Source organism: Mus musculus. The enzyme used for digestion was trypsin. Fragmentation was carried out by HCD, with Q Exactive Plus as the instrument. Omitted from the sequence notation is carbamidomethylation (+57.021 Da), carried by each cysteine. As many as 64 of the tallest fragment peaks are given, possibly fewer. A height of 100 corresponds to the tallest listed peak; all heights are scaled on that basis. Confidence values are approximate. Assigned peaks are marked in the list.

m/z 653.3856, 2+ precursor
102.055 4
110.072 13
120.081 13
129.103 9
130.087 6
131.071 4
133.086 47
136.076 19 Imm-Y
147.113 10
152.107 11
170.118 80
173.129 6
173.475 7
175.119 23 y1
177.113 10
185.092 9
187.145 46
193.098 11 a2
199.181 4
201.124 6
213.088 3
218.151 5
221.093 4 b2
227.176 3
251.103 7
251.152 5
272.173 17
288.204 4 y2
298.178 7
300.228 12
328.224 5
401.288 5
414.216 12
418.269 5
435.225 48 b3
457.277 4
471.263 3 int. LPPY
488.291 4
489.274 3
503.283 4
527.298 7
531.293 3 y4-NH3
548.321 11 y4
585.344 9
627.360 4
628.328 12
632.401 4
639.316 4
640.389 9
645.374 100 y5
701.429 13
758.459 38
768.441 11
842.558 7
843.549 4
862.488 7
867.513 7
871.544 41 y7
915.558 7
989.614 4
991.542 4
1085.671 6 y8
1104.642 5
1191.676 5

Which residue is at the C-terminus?
Arginine (R)

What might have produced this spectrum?
GYK[hydroxyisobutyryl]LLPPYLR
Probability correct: 0.90
Other candidates: n/a

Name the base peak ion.
The ion observed at m/z 645.374 is y5. It represents the last 5 residues (PPYLR), charge 1+.

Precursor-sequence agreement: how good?
Compared with the calculated m/z (653.3819), the error amounts to +5.7 ppm.

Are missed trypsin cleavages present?
None.

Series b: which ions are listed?
b2 and b3.